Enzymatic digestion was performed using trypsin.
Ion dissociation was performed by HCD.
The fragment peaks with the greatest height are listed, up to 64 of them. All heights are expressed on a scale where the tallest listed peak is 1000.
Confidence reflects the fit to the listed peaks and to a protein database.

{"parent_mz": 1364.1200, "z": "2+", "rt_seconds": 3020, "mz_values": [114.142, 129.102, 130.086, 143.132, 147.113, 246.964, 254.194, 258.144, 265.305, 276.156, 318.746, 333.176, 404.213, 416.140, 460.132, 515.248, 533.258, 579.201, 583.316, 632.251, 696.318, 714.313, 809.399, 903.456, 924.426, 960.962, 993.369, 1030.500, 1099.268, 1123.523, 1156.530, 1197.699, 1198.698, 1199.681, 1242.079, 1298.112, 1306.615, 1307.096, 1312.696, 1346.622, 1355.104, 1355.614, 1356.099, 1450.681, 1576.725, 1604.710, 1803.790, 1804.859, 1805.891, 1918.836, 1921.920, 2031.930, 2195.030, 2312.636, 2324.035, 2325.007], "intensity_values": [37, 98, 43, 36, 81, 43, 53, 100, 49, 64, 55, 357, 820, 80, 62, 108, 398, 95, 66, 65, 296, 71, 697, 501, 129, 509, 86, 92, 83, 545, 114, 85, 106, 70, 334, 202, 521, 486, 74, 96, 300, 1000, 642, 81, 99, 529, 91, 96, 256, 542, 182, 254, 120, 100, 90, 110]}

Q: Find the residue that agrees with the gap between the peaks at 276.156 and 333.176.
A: Delta = 57.020; match: glycine (G) (residue mass 57.021).

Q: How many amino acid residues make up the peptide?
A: The peptide is 24 residues long.

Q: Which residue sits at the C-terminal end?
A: Lysine, K.

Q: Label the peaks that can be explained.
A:
* 147.113 = y1
* 276.156 = y2
* 333.176 = y3
* 404.213 = y4
* 533.258 = y5
* 696.318 = y6
* 809.399 = y7
* 924.426 = y8
* 1123.523 = y10
* 1805.891 = y16
* 903.456 = y16++
* 960.962 = y17++
* 1242.079 = y22++
* 1306.615 = y23++
* 416.140 = b4
* 579.201 = b5
* 993.369 = b9
* 1604.710 = b14
* 1803.790 = b16
* 1918.836 = b17
* 2031.930 = b18
* 2324.035 = b20
* 129.102 = y1-H2O
* 130.086 = y1-NH3
* 258.144 = y2-H2O
* 515.248 = y5-H2O
* 1298.112 = y23-NH3++
* 1576.725 = a14
* 1355.104 = prec-H2O++
* 1355.614 = prec-NH3++

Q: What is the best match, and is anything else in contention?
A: DEGNYLDDALVRQDAQDLYEAGEK, 99%

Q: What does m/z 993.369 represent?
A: The ion at m/z 993.369 is b9, corresponding to the first 9 residues (DEGNYLDDA), charge 1+.

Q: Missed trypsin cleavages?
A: 1 missed, following R12.

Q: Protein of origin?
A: Annexin A4 (ANXA4, P09525), residues 161 to 184.